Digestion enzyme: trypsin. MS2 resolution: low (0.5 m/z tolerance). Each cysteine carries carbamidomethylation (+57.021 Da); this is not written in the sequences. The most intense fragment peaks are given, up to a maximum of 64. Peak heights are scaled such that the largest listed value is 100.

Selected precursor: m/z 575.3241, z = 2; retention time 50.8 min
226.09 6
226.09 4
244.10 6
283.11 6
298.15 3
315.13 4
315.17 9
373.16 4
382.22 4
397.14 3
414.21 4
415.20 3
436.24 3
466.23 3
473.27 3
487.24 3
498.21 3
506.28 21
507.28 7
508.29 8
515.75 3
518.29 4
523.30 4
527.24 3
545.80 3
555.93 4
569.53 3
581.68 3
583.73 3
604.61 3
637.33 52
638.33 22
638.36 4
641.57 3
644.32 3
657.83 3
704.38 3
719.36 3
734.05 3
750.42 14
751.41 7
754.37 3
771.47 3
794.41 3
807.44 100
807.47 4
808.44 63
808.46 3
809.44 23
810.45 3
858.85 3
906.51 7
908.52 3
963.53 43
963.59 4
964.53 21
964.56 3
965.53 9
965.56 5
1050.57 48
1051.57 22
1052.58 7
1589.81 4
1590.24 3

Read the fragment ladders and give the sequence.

The 2+ precursor ion, m/z 575.3241, has neutral mass 1148.634 Da.

y ladder, read from the C-terminal end, beginning with water plus a proton (19.018):
y ion 506.28: +487.26 = an unresolved gap
y ion 637.33: +131.05 = M
y ion 750.42: +113.09 = L/I
y ion 807.44: +57.02 = G
y ion 906.51: +99.07 = V
y ion 963.53: +57.02 = G
y ion 1050.57: +87.04 = S
Last y ion to MH+: 99.07 = V

b series, read from the N-terminus, starting from a proton (1.007):
b ion 244.10: +243.09 = perhaps D + K/Q, or E + N, or G + W, or R + S (order unknown)
b ion 644.32: +400.22 = an unresolved gap
Subtracting water and the last b ion from MH+: 487.31 = an unresolved gap

These singly charged ions give only part of the sequence: VSGVGLM{487.26}. Mass does not tell L from I, so L stands for either.

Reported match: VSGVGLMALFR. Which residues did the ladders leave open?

The gap of 487.26 is ALFR, calculated 487.291.
The peptide's calculated mass is 1148.638 Da.

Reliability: very high
Assignments: 807.44 = y7, 637.33 = y5, 1050.57 = y10, 963.53 = y9, 638.33 = y5 isotope, 1051.57 = y10 isotope, 506.28 = y4, 750.42 = y6, 315.17 = a4, 751.41 = y6 isotope, 906.51 = y8, 507.28 = y4 isotope, 226.09 = b3-H2O, 244.10 = b3, 382.22 = b5-H2O, 644.32 = b7